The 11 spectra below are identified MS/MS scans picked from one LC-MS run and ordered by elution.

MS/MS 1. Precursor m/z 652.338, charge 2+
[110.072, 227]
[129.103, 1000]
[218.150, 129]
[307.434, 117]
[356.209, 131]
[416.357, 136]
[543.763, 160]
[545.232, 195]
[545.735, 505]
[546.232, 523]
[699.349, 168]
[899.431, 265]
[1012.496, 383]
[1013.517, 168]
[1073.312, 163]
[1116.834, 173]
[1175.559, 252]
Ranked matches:
1) KYIEAGASEHAK (confidence 0.90)
Peak assignments:
[110.072, 227] <imm H>
[129.103, 1000] <y1-H2O>
[218.150, 129] <y2>
[307.434, 117] <unassigned>
[356.209, 131] <unassigned>
[416.357, 136] <unassigned>
[543.763, 160] <b10++>
[545.232, 195] <unassigned>
[545.735, 505] <unassigned>
[546.232, 523] <unassigned>
[699.349, 168] <y7>
[899.431, 265] <y9>
[1012.496, 383] <y10>
[1013.517, 168] <unassigned>
[1073.312, 163] <unassigned>
[1116.834, 173] <unassigned>
[1175.559, 252] <y11>

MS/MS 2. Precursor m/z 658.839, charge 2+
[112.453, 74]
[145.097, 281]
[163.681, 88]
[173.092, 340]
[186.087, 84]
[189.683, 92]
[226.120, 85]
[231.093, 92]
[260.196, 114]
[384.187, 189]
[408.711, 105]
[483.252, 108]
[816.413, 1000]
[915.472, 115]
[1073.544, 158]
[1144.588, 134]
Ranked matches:
1) TAAGTVPVEGTGEK (confidence 0.90)
Peak assignments:
[112.453, 74] <unassigned>
[145.097, 281] <a2>
[163.681, 88] <unassigned>
[173.092, 340] <b2>
[186.087, 84] <unassigned>
[189.683, 92] <unassigned>
[226.120, 85] <b3-H2O>
[231.093, 92] <unassigned>
[260.196, 114] <unassigned>
[384.187, 189] <b5-H2O>
[408.711, 105] <y8++>
[483.252, 108] <b6-H2O>
[816.413, 1000] <y8>
[915.472, 115] <y9>
[1073.544, 158] <y11>
[1144.588, 134] <y12>

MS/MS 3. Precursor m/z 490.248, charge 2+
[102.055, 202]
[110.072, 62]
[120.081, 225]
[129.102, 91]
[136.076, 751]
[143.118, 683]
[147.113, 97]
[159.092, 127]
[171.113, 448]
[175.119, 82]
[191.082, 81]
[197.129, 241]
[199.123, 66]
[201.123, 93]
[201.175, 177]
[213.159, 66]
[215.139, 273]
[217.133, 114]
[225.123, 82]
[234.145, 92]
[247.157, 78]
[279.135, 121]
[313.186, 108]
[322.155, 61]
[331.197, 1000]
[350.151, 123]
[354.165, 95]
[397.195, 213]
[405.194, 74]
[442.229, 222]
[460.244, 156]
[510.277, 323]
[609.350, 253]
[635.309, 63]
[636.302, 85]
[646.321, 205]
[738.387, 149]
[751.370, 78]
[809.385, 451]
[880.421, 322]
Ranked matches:
1) VAYWEPSK (confidence 0.99)
Peak assignments:
[102.055, 202] <imm E>
[110.072, 62] <unassigned>
[120.081, 225] <unassigned>
[129.102, 91] <y1-H2O>
[136.076, 751] <imm Y>
[143.118, 683] <a2>
[147.113, 97] <y1>
[159.092, 127] <imm W>
[171.113, 448] <b2>
[175.119, 82] <unassigned>
[191.082, 81] <unassigned>
[197.129, 241] <unassigned>
[199.123, 66] <unassigned>
[201.123, 93] <unassigned>
[201.175, 177] <unassigned>
[213.159, 66] <unassigned>
[215.139, 273] <unassigned>
[217.133, 114] <unassigned>
[225.123, 82] <unassigned>
[234.145, 92] <y2>
[247.157, 78] <unassigned>
[279.135, 121] <unassigned>
[313.186, 108] <y3-H2O>
[322.155, 61] <internal-YW-CO>
[331.197, 1000] <y3>
[350.151, 123] <internal-YW>
[354.165, 95] <unassigned>
[397.195, 213] <unassigned>
[405.194, 74] <y6++>
[442.229, 222] <y4-H2O>
[460.244, 156] <y4>
[510.277, 323] <unassigned>
[609.350, 253] <unassigned>
[635.309, 63] <unassigned>
[636.302, 85] <unassigned>
[646.321, 205] <y5>
[738.387, 149] <unassigned>
[751.370, 78] <unassigned>
[809.385, 451] <y6>
[880.421, 322] <y7>

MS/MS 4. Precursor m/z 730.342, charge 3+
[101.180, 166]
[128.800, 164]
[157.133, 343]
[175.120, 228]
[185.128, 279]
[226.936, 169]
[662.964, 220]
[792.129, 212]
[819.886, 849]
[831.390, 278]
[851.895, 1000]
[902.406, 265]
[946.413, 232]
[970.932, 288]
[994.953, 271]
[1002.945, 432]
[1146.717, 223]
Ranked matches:
1) LANSTPM[Oxidation]NELRDPEEDSVR (confidence 0.90)
Peak assignments:
[101.180, 166] <unassigned>
[128.800, 164] <unassigned>
[157.133, 343] <a2>
[175.120, 228] <y1>
[185.128, 279] <b2>
[226.936, 169] <unassigned>
[662.964, 220] <unassigned>
[792.129, 212] <unassigned>
[819.886, 849] <y14-CH4SO++>
[831.390, 278] <y7>
[851.895, 1000] <y14++>
[902.406, 265] <y15++>
[946.413, 232] <y8>
[970.932, 288] <unassigned>
[994.953, 271] <unassigned>
[1002.945, 432] <y17++>
[1146.717, 223] <unassigned>

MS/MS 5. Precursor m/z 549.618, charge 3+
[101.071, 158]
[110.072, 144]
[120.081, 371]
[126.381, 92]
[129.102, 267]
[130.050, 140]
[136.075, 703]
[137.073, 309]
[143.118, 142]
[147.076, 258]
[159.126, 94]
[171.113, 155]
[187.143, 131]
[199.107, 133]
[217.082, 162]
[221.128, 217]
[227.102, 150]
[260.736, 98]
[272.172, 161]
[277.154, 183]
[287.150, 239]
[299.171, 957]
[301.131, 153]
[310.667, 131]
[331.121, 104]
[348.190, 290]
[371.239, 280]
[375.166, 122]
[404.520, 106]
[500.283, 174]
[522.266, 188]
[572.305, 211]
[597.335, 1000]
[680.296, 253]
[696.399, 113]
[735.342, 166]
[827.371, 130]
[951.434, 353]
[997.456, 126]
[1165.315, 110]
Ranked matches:
1) KLSQDYTDVPEVPR (confidence 0.90)
Peak assignments:
[101.071, 158] <imm Q>
[110.072, 144] <unassigned>
[120.081, 371] <unassigned>
[126.381, 92] <unassigned>
[129.102, 267] <unassigned>
[130.050, 140] <unassigned>
[136.075, 703] <imm Y>
[137.073, 309] <unassigned>
[143.118, 142] <unassigned>
[147.076, 258] <unassigned>
[159.126, 94] <unassigned>
[171.113, 155] <unassigned>
[187.143, 131] <unassigned>
[199.107, 133] <internal-PE-CO>
[217.082, 162] <internal-TD>
[221.128, 217] <unassigned>
[227.102, 150] <internal-PE>
[260.736, 98] <unassigned>
[272.172, 161] <y2>
[277.154, 183] <unassigned>
[287.150, 239] <unassigned>
[299.171, 957] <y5++>
[301.131, 153] <unassigned>
[310.667, 131] <unassigned>
[331.121, 104] <unassigned>
[348.190, 290] <unassigned>
[371.239, 280] <y3>
[375.166, 122] <unassigned>
[404.520, 106] <unassigned>
[500.283, 174] <y4>
[522.266, 188] <unassigned>
[572.305, 211] <b5>
[597.335, 1000] <y5>
[680.296, 253] <unassigned>
[696.399, 113] <y6>
[735.342, 166] <unassigned>
[827.371, 130] <unassigned>
[951.434, 353] <b8>
[997.456, 126] <unassigned>
[1165.315, 110] <unassigned>

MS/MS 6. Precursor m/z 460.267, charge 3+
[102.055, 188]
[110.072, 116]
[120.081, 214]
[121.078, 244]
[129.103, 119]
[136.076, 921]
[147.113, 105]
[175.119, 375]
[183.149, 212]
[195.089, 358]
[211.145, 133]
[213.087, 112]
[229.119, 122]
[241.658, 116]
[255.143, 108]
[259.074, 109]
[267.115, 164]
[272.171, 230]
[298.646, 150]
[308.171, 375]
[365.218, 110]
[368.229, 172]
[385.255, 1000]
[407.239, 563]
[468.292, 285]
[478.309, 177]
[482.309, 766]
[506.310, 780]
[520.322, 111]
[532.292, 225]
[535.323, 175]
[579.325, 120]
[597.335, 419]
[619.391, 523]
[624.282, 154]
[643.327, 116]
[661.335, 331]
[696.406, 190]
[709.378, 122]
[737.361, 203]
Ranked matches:
1) GHLVVIVEM[Oxidation]PLR (confidence 0.99)
Peak assignments:
[102.055, 188] <imm E>
[110.072, 116] <imm H>
[120.081, 214] <unassigned>
[121.078, 244] <unassigned>
[129.103, 119] <unassigned>
[136.076, 921] <unassigned>
[147.113, 105] <unassigned>
[175.119, 375] <y1>
[183.149, 212] <internal-PL-CO>
[195.089, 358] <b2>
[211.145, 133] <internal-PL>
[213.087, 112] <unassigned>
[229.119, 122] <internal-VE>
[241.658, 116] <unassigned>
[255.143, 108] <unassigned>
[259.074, 109] <unassigned>
[267.115, 164] <unassigned>
[272.171, 230] <unassigned>
[298.646, 150] <unassigned>
[308.171, 375] <b3>
[365.218, 110] <unassigned>
[368.229, 172] <y3-NH3>
[385.255, 1000] <y3>
[407.239, 563] <b4>
[468.292, 285] <y4-CH4SO>
[478.309, 177] <unassigned>
[482.309, 766] <unassigned>
[506.310, 780] <b5>
[520.322, 111] <unassigned>
[532.292, 225] <y4>
[535.323, 175] <unassigned>
[579.325, 120] <unassigned>
[597.335, 419] <y5-CH4SO>
[619.391, 523] <b6>
[624.282, 154] <unassigned>
[643.327, 116] <y5-H2O>
[661.335, 331] <y5>
[696.406, 190] <y6-CH4SO>
[709.378, 122] <unassigned>
[737.361, 203] <unassigned>

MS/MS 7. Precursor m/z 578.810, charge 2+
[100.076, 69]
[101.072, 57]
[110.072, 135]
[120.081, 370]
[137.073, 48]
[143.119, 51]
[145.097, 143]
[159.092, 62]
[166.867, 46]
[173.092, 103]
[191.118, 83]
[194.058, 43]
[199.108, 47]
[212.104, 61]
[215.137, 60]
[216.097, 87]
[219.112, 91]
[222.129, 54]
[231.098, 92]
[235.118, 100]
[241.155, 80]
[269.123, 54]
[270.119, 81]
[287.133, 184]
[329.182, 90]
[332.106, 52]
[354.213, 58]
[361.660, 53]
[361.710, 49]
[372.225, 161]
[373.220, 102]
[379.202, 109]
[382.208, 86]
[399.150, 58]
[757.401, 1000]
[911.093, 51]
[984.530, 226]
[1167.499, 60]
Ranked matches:
1) ATGGLPTWPTR (confidence 0.90)
Peak assignments:
[100.076, 69] <unassigned>
[101.072, 57] <unassigned>
[110.072, 135] <unassigned>
[120.081, 370] <unassigned>
[137.073, 48] <unassigned>
[143.119, 51] <unassigned>
[145.097, 143] <a2>
[159.092, 62] <imm W>
[166.867, 46] <unassigned>
[173.092, 103] <b2>
[191.118, 83] <unassigned>
[194.058, 43] <unassigned>
[199.108, 47] <internal-PT>
[212.104, 61] <b3-H2O>
[215.137, 60] <unassigned>
[216.097, 87] <internal-TGG>
[219.112, 91] <unassigned>
[222.129, 54] <unassigned>
[231.098, 92] <unassigned>
[235.118, 100] <unassigned>
[241.155, 80] <unassigned>
[269.123, 54] <b4-H2O>
[270.119, 81] <unassigned>
[287.133, 184] <b4>
[329.182, 90] <internal-TGGL>
[332.106, 52] <unassigned>
[354.213, 58] <unassigned>
[361.660, 53] <unassigned>
[361.710, 49] <unassigned>
[372.225, 161] <unassigned>
[373.220, 102] <y3>
[379.202, 109] <y6++>
[382.208, 86] <b5-H2O>
[399.150, 58] <unassigned>
[757.401, 1000] <y6>
[911.093, 51] <unassigned>
[984.530, 226] <y9>
[1167.499, 60] <unassigned>

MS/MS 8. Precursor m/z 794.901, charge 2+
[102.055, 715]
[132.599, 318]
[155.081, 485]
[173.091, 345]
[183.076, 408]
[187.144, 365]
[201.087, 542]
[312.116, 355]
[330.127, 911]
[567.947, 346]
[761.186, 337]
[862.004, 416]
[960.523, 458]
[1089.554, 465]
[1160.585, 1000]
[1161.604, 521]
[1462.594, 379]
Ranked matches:
1) EAEVAEANAELAIMK (confidence 0.90)
Peak assignments:
[102.055, 715] <a1>
[132.599, 318] <unassigned>
[155.081, 485] <unassigned>
[173.091, 345] <a2>
[183.076, 408] <b2-H2O>
[187.144, 365] <unassigned>
[201.087, 542] <b2>
[312.116, 355] <b3-H2O>
[330.127, 911] <b3>
[567.947, 346] <unassigned>
[761.186, 337] <unassigned>
[862.004, 416] <unassigned>
[960.523, 458] <y9>
[1089.554, 465] <y10>
[1160.585, 1000] <y11>
[1161.604, 521] <unassigned>
[1462.594, 379] <unassigned>

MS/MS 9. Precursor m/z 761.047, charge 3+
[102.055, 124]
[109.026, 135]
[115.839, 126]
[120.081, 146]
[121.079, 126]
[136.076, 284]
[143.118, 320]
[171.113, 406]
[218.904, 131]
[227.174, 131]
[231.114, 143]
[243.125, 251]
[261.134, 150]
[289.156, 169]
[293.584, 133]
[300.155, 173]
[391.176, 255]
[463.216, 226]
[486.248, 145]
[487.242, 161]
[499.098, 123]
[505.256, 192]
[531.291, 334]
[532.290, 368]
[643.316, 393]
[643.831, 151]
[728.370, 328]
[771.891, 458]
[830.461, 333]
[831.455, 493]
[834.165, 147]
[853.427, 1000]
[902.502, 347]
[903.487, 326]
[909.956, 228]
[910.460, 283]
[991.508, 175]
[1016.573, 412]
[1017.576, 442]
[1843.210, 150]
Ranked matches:
1) AVEYLYSGIPESAEMRPVGGR (confidence 0.90)
Peak assignments:
[102.055, 124] <imm E>
[109.026, 135] <unassigned>
[115.839, 126] <unassigned>
[120.081, 146] <unassigned>
[121.079, 126] <unassigned>
[136.076, 284] <imm Y>
[143.118, 320] <a2>
[171.113, 406] <b2>
[218.904, 131] <unassigned>
[227.174, 131] <unassigned>
[231.114, 143] <unassigned>
[243.125, 251] <unassigned>
[261.134, 150] <unassigned>
[289.156, 169] <unassigned>
[293.584, 133] <unassigned>
[300.155, 173] <b3>
[391.176, 255] <unassigned>
[463.216, 226] <b4>
[486.248, 145] <unassigned>
[487.242, 161] <unassigned>
[499.098, 123] <unassigned>
[505.256, 192] <unassigned>
[531.291, 334] <unassigned>
[532.290, 368] <unassigned>
[643.316, 393] <y12++>
[643.831, 151] <unassigned>
[728.370, 328] <y14++>
[771.891, 458] <y15++>
[830.461, 333] <unassigned>
[831.455, 493] <unassigned>
[834.165, 147] <unassigned>
[853.427, 1000] <y16++>
[902.502, 347] <unassigned>
[903.487, 326] <unassigned>
[909.956, 228] <y17++>
[910.460, 283] <y17++ iso1>
[991.508, 175] <y18++>
[1016.573, 412] <unassigned>
[1017.576, 442] <unassigned>
[1843.210, 150] <unassigned>

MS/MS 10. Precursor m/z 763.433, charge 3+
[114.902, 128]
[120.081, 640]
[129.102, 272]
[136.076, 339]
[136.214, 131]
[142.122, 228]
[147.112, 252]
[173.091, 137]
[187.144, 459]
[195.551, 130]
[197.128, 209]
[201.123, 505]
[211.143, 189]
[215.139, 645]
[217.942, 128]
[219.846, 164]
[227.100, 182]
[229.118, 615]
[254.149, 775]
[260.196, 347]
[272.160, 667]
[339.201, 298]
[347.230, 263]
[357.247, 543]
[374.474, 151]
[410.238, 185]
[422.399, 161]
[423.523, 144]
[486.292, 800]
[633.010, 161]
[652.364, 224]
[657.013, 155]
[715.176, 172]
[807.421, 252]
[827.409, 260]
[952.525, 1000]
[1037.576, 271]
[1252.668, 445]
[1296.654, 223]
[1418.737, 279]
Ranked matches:
1) ITGLPLQALEPTKVPEDPEIK (confidence 0.90)
Peak assignments:
[114.902, 128] <unassigned>
[120.081, 640] <unassigned>
[129.102, 272] <y1-H2O>
[136.076, 339] <unassigned>
[136.214, 131] <unassigned>
[142.122, 228] <unassigned>
[147.112, 252] <y1>
[173.091, 137] <unassigned>
[187.144, 459] <a2>
[195.551, 130] <unassigned>
[197.128, 209] <b2-H2O>
[201.123, 505] <unassigned>
[211.143, 189] <internal-LP>
[215.139, 645] <b2>
[217.942, 128] <unassigned>
[219.846, 164] <unassigned>
[227.100, 182] <internal-EP>
[229.118, 615] <unassigned>
[254.149, 775] <b3-H2O>
[260.196, 347] <y2>
[272.160, 667] <b3>
[339.201, 298] <internal-PLQ>
[347.230, 263] <unassigned>
[357.247, 543] <unassigned>
[374.474, 151] <unassigned>
[410.238, 185] <internal-PLQA>
[422.399, 161] <unassigned>
[423.523, 144] <unassigned>
[486.292, 800] <y4>
[633.010, 161] <unassigned>
[652.364, 224] <internal-PLQALE>
[657.013, 155] <unassigned>
[715.176, 172] <unassigned>
[807.421, 252] <unassigned>
[827.409, 260] <y7>
[952.525, 1000] <y17++>
[1037.576, 271] <y19++>
[1252.668, 445] <y11>
[1296.654, 223] <unassigned>
[1418.737, 279] <unassigned>

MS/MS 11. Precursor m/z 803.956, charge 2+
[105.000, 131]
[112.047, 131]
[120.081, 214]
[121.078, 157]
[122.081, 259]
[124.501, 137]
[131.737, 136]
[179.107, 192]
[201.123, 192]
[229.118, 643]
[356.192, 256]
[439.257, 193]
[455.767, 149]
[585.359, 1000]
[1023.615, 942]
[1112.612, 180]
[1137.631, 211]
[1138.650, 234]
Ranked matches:
1) VEIGANPDIIPDLLK (confidence 0.90)
Peak assignments:
[105.000, 131] <unassigned>
[112.047, 131] <unassigned>
[120.081, 214] <unassigned>
[121.078, 157] <unassigned>
[122.081, 259] <unassigned>
[124.501, 137] <unassigned>
[131.737, 136] <unassigned>
[179.107, 192] <unassigned>
[201.123, 192] <a2>
[229.118, 643] <b2>
[356.192, 256] <internal-IGAN>
[439.257, 193] <internal-PDII>
[455.767, 149] <unassigned>
[585.359, 1000] <y5>
[1023.615, 942] <y9>
[1112.612, 180] <unassigned>
[1137.631, 211] <y10>
[1138.650, 234] <unassigned>

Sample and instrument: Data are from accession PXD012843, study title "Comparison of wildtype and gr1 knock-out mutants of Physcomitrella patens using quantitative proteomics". Sampled organism(s): Physcomitrium patens. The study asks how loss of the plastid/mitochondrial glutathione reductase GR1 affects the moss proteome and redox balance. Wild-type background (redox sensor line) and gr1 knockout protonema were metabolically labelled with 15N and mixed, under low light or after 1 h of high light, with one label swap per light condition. Sample conditions: material: protonema; treatment: high light; time: 1 h; mixed genotypes: wild type background (plastid roGFP2 sensor line) and gr1 knockout. Digestion protease: trypsin. Precursors were fragmented using HCD; instrument: Q Exactive.